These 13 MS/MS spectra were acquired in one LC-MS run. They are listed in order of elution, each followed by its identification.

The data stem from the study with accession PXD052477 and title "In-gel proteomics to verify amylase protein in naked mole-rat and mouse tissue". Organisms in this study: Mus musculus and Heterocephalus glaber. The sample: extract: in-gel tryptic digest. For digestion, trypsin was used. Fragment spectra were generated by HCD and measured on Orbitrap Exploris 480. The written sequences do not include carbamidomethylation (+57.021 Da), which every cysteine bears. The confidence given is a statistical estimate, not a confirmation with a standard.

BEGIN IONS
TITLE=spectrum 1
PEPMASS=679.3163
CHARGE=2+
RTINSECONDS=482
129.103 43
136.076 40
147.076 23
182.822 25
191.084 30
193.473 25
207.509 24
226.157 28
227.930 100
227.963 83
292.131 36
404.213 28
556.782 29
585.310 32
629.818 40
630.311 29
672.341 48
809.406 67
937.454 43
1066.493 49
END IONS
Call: YQEQHSGAGPQR
Reliability: 90%
PTMs: none | Theoretical neutral mass: 1356.6171 Da
Fragment matches: 809.406 [y8], 1066.493 [y10], 672.341 [y7], 937.454 [y9], 136.076 [Y immonium], 292.131 [b2], 585.310 [y6]

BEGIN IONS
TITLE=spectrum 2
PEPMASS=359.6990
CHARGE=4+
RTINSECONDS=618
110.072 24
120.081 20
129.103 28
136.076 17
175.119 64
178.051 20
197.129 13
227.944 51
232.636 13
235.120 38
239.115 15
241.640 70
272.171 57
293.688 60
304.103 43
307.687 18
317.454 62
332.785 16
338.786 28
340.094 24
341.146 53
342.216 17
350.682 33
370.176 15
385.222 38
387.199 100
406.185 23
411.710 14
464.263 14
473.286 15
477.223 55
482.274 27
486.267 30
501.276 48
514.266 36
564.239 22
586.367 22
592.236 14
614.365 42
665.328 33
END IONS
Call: RKSELPQDPHTK
Reliability: 90%
PTMs: none | Theoretical neutral mass: 1434.7579 Da | Organism: Heterocephalus glaber
Fragment matches: 241.640 [y4++], 341.146 [internal PQD], 501.276 [b4], 614.365 [b5], 385.222 [y3], 129.103 [y1-H2O], 482.274 [y4], 110.072 [H immonium], 586.367 [a5], 307.687 [b5++], 473.286 [a4], 464.263 [y4-H2O], 411.710 [y7++], 232.636 [y4-H2O++]

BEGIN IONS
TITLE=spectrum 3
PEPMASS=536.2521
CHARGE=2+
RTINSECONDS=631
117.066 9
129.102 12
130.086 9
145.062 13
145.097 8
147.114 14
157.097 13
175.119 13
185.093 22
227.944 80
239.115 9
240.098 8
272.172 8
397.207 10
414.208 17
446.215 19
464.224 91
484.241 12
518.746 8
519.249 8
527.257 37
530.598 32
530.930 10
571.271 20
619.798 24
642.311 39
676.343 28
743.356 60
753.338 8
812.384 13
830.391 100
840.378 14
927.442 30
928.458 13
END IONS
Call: GSPSTASSSYK
Reliability: 99%
PTMs: none | Theoretical neutral mass: 1070.4880 Da | Organism: Heterocephalus glaber
Fragment matches: 830.391 [y8], 464.224 [y9++], 743.356 [y7], 642.311 [y6], 927.442 [y9], 185.093 [internal SP], 571.271 [y5], 147.114 [y1], 157.097 [internal SP-CO], 812.384 [y8-H2O], 145.062 [b2], 129.102 [y1-H2O], 484.241 [y4], 397.207 [y3], 130.086 [y1-NH3], 117.066 [a2]

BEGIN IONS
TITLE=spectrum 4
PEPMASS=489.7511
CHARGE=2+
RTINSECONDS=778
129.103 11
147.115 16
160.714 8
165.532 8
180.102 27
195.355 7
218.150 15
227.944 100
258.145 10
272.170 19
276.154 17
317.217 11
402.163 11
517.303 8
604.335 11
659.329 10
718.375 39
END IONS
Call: LM(ox)NSAEVAK
Reliability: 99%
PTMs: oxidation on M2 | Theoretical neutral mass: 977.4852 Da
Fragment matches: 718.375 [y7], 147.115 [y1], 218.150 [y2], 129.103 [y1-H2O], 604.335 [y6], 402.163 [internal NSAE], 317.217 [y3], 517.303 [y5]

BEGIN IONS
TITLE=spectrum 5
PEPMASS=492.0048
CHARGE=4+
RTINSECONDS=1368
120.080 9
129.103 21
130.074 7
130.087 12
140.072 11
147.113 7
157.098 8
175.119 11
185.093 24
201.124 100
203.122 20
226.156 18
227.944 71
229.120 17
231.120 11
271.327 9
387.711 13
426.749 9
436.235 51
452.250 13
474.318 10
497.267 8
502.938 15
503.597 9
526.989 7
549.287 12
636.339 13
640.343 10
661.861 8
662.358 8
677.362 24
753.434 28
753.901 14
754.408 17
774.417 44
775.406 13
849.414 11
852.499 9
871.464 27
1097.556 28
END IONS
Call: DIETPSPKPEPPGSTEKR
Reliability: 90%
PTMs: none | Theoretical neutral mass: 1963.9851 Da
Fragment matches: 201.124 [a2], 436.235 [y8++], 774.417 [y7], 1097.556 [y10], 871.464 [y8], 185.093 [internal PS], 677.362 [y6], 226.156 [internal PK], 754.408 [y14++ isotope], 229.120 [b2], 502.938 [y14+++], 753.901 [y14++], 636.339 [internal PSPKPE], 387.711 [y7++], 452.250 [internal PKPE], 549.287 [y10++], 175.119 [y1], 662.358 [y12++ isotope], 157.098 [internal PS-CO], 661.861 [y12++]

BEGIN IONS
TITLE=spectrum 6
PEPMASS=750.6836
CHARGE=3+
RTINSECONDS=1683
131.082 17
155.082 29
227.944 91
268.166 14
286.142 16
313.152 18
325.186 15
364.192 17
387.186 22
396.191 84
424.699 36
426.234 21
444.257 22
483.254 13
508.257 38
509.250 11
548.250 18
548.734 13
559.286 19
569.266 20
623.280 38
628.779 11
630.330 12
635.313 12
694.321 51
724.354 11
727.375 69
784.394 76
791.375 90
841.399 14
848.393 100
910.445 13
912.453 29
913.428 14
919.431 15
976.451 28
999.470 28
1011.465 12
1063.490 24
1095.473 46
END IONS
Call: SAPGLGPGSSSTSTSGAGPADSVM(ox)R
Reliability: 99%
PTMs: oxidation on M24 | Theoretical neutral mass: 2249.0230 Da | Organism: Heterocephalus glaber
Fragment matches: 848.393 [y8], 791.375 [y7], 396.191 [y7++], 784.394 [y8-CH4SO], 727.375 [y7-CH4SO], 694.321 [y6], 623.280 [y5], 508.257 [y4], 424.699 [y8++], 912.453 [y10-CH4SO], 155.082 [internal PG], 999.470 [b12], 976.451 [y10], 1063.490 [y11], 444.257 [y4-CH4SO], 387.186 [y7-H2O++], 426.234 [b5], 559.286 [y5-CH4SO], 313.152 [b4], 131.082 [a2], 364.192 [y7-CH4SO++], 325.186 [internal PGLG], 919.431 [y9], 268.166 [internal PGL], 483.254 [b6], 724.354 [b9]

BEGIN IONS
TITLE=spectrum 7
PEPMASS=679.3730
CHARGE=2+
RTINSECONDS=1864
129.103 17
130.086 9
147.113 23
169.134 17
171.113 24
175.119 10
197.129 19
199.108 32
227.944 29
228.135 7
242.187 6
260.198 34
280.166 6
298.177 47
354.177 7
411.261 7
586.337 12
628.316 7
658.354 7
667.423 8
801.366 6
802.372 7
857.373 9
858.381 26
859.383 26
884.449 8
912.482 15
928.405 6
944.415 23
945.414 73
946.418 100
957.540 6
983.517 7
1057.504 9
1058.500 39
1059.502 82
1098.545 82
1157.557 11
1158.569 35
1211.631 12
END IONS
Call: ADTLTRPEVDLK
Reliability: 98%
PTMs: none | Theoretical neutral mass: 1356.7249 Da
Fragment matches: 1098.545 [b10], 260.198 [y2], 147.113 [y1], 129.103 [y1-H2O], 1211.631 [b11], 586.337 [y10++], 130.086 [y1-NH3], 884.449 [b8], 658.354 [b6], 983.517 [b9], 957.540 [y8], 242.187 [y2-H2O]

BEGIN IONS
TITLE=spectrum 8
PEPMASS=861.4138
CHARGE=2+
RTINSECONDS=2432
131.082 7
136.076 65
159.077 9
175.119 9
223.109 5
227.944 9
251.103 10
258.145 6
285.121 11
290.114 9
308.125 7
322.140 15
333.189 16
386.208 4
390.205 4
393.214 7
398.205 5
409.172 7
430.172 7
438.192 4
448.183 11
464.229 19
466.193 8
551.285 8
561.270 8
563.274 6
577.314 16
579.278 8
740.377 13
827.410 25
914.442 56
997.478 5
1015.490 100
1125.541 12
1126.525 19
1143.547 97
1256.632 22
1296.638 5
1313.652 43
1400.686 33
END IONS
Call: SAYSGLQTSSYLMSAR
Reliability: 99%
PTMs: none | Theoretical neutral mass: 1720.8090 Da | Organism: Heterocephalus glaber
Fragment matches: 1015.490 [y9], 1143.547 [y10], 136.076 [Y immonium], 914.442 [y8], 1313.652 [y12], 1400.686 [y13], 827.410 [y7], 1256.632 [y11], 464.229 [y4], 1126.525 [y10-NH3], 333.189 [y3], 577.314 [y5], 322.140 [b3], 740.377 [y6], 1125.541 [y10-H2O], 448.183 [b5-H2O], 251.103 [internal YS], 175.119 [y1], 290.114 [internal YSG-H2O], 159.077 [b2], 466.193 [b5], 551.285 [a6], 579.278 [b6], 561.270 [b6-H2O], 308.125 [internal YSG], 131.082 [a2], 409.172 [b4], 563.274 [y10-H2O++], 258.145 [internal SGL], 223.109 [internal YS-CO], 1296.638 [y12-NH3], 997.478 [y9-H2O]

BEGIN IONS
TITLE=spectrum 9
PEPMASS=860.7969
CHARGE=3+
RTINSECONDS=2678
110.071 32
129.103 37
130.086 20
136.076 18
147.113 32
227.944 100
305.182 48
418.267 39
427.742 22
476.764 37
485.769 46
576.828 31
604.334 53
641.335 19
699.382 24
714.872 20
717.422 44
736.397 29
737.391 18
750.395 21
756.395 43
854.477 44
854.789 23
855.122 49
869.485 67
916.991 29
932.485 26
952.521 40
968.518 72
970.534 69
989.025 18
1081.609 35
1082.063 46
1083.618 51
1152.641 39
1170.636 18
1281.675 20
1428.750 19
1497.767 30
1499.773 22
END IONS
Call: IRAQTEGITISEEALNHLGEIGTK
Reliability: 99%
PTMs: none | Theoretical neutral mass: 2579.3555 Da | Organism: Heterocephalus glaber
Fragment matches: 968.518 [y9], 970.534 [b9], 869.485 [b8], 604.334 [y6], 1083.618 [b10], 855.122 [precursor-NH3+++], 305.182 [y3], 485.769 [b9++], 1082.063 [b20++], 854.477 [y8], 717.422 [y7], 756.395 [b7], 952.521 [b9-H2O], 418.267 [y4], 1152.641 [y11], 129.103 [y1-H2O], 476.764 [b9-H2O++], 1081.609 [y10], 147.113 [y1], 110.071 [H immonium], 576.828 [y11++], 1497.767 [y14], 932.485 [b17++], 699.382 [b6], 854.789 [precursor-H2O+++], 1499.773 [b14], 427.742 [y8++], 750.395 [b14++], 1281.675 [y12], 714.872 [b13++], 130.086 [y1-NH3], 641.335 [y12++], 1428.750 [b13], 1170.636 [b11], 989.025 [b18++]

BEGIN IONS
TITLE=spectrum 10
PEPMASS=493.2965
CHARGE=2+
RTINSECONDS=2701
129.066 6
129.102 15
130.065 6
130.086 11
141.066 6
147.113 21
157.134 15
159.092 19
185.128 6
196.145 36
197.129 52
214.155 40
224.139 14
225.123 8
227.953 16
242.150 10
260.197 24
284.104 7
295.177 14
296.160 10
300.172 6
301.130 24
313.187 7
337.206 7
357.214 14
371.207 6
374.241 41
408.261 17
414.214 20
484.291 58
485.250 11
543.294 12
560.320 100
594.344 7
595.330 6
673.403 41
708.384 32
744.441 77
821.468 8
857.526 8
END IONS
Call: QLALWNLK
Reliability: 99%
PTMs: none | Theoretical neutral mass: 984.5757 Da
Fragment matches: 560.320 [y4], 744.441 [y6], 484.291 [precursor-H2O++], 374.241 [y3], 673.403 [y5], 214.155 [a2], 708.384 [b6-H2O], 301.130 [internal WN], 260.197 [y2], 147.113 [y1], 414.214 [internal LWN], 159.092 [W immonium], 408.261 [b4-H2O], 157.134 [internal LA-CO], 129.102 [y1-H2O], 224.139 [b2-H2O], 295.177 [b3-H2O], 357.214 [y3-NH3], 543.294 [y4-NH3], 130.086 [y1-NH3], 485.250 [internal ALWN], 242.150 [b2], 296.160 [b3-NH3], 225.123 [b2-NH3], 821.468 [b7-H2O], 857.526 [y7], 594.344 [b5-H2O], 313.187 [b3], 337.206 [y5++], 300.172 [internal LW], 185.128 [internal LA], 371.207 [internal ALW], 595.330 [b5-NH3]

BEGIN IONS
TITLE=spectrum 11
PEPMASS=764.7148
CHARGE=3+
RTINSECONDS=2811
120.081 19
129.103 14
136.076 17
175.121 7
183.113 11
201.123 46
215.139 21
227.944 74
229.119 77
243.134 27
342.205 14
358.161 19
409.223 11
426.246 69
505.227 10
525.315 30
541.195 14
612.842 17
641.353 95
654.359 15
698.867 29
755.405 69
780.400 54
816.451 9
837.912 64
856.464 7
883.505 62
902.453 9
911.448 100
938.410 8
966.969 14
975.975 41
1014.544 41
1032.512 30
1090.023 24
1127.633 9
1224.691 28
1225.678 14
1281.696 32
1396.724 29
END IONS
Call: IDLEFDYDGPLMKTEVPGPR
Reliability: 99%
PTMs: none | Theoretical neutral mass: 2291.1144 Da
Fragment matches: 911.448 [y16++], 641.353 [y12++], 229.119 [b2], 755.405 [y7], 426.246 [y4], 837.912 [y15++], 883.505 [y8], 780.400 [y14++], 201.123 [a2], 1014.544 [y9], 975.975 [y17++], 1281.696 [y12], 525.315 [y5], 1032.512 [y18++], 1396.724 [y13], 698.867 [y13++], 1224.691 [y11], 243.134 [internal LE], 1090.023 [y19++], 215.139 [internal LE-CO], 358.161 [internal DLE], 120.081 [F immonium], 136.076 [Y immonium], 612.842 [y11++], 654.359 [y6], 966.969 [y17-H2O++], 342.205 [b3], 541.195 [internal FDYD], 409.223 [y4-NH3], 505.227 [internal DLEF], 1127.633 [y10], 175.121 [y1]

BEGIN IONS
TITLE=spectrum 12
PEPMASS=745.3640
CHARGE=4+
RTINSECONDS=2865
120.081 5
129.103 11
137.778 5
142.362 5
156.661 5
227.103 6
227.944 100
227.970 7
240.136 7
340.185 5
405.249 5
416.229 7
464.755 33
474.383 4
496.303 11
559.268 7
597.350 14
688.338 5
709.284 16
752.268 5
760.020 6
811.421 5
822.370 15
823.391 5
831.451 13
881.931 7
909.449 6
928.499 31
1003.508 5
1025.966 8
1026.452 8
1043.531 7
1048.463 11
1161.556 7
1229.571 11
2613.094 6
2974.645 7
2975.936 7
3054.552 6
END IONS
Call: (ac)-MDEKYLPELMAEKDSLDPSFTHALR
Reliability: 90%
PTMs: acetylation on the N-terminus | Theoretical neutral mass: 2977.4201 Da | Organism: Heterocephalus glaber
Fragment matches: 464.755 [y8++], 928.499 [y8], 709.284 [b5], 822.370 [b6], 597.350 [y5], 831.451 [y7], 1048.463 [b8], 496.303 [y4], 1025.966 [b17++], 1043.531 [y9], 416.229 [y7++], 1161.556 [b9], 227.103 [internal PE], 909.449 [y16++], 120.081 [F immonium], 405.249 [internal KYL]

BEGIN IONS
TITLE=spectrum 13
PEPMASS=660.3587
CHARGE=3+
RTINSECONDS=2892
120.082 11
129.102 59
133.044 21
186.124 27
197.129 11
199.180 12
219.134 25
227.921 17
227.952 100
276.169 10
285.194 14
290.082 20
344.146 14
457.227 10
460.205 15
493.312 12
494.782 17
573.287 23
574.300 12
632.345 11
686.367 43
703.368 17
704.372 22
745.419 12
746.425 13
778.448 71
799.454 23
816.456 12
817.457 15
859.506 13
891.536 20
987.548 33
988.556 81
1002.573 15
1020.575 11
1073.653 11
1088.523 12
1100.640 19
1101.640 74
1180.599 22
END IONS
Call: TKDDIIICEIGEVFKAK
Reliability: 99%
PTMs: only the fixed ones | Theoretical neutral mass: 1978.0445 Da
Fragment matches: 778.448 [y7], 129.102 [y1-H2O], 686.367 [b6], 573.287 [b5], 799.454 [b7], 1180.599 [y10], 133.044 [C(cam) immonium], 891.536 [y8], 460.205 [b4], 1002.573 [y9-H2O], 344.146 [internal DDI], 493.312 [y4], 1088.523 [b9], 1020.575 [y9], 120.082 [F immonium], 457.227 [internal DDII]
Likely interfering peptide: GKVPVTYLELLS/2 at m/z 659.89, with 186.124 [b2], 219.134 [y2], 285.194 [b3], 745.419 [b7], 987.548 [b9], 1100.640 [b10]